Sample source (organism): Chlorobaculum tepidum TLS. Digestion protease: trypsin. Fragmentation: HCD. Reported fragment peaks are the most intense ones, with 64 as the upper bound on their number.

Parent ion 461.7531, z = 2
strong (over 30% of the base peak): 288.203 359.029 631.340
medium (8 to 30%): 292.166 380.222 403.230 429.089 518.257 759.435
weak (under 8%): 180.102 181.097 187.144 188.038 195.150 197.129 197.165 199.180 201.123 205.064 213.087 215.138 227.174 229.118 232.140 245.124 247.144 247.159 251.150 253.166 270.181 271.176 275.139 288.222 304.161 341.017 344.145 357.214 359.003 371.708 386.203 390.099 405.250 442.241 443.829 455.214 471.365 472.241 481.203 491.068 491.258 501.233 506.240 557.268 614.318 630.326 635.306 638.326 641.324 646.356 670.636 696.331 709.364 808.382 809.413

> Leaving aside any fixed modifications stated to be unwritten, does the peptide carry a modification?
The answer is no.

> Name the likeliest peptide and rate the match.
YKIDDIR
Reliability: near certain

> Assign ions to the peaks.
- 288.203: y2
- 631.340: y5
- 518.257: y4
- 403.230: y3
- 759.435: y6
- 292.166: b2
- 380.222: y6^2
- 371.708: y6-17^2
- 344.145: int(IDD)
- 275.139: b2-17
- 271.176: y2-17
- 405.250: b3
- 635.306: b5
- 201.123: int(ID-28)
- 614.318: y5-17
- 501.233: y4-17
- 472.241: int(KIDD)
- 386.203: y3-17
- 229.118: int(ID)
- 357.214: int(KID)

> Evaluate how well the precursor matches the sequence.
We calculate m/z 461.7533, so the error is -0.4 ppm.

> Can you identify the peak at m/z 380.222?
The signal at m/z 380.222 corresponds to y6^2, namely the last 6 residues (KIDDIR), charge 2+.